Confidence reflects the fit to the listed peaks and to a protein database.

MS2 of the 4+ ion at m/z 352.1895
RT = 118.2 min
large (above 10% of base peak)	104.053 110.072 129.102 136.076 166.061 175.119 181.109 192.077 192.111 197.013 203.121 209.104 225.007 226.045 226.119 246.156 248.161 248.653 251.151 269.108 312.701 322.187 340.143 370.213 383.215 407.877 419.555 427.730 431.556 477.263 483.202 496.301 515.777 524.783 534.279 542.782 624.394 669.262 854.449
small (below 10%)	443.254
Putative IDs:
1. LAHMVDDKLHAR | very strong, 99%
Modifications: none; Theoretical neutral mass: 1404.7296 Da; Intensity explained: 68%; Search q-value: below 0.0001; Precursor neutral mass: 1404.729 Da
Explained peaks: immonium M 104.053 | immonium H 110.072 | y1 175.119 | AH-CO internal 181.109 | y3²⁺ 192.111 | AH internal 209.104 | y2 246.156 | y4²⁺ 248.653 | LH internal 251.151 | HM internal 269.108 | y5²⁺ 312.701 | b3 322.187 | AHM internal 340.143 | y6²⁺ 370.213 | y3 383.215 | y10³⁺ 407.877 | y7²⁺ 427.730 | y11³⁺ 431.556 | y8²⁺ 477.263 | HMVD internal 483.202 | y4 496.301 | y9²⁺ 542.782 | y5 624.394 | y7 854.449

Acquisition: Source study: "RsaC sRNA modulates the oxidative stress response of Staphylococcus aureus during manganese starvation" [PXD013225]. The sample under study is from Staphylococcus aureus. Sample details: material: cytoplasmic proteins; method: label-free nanoLC-MS/MS. Proteins were subjected to digestion with trypsin.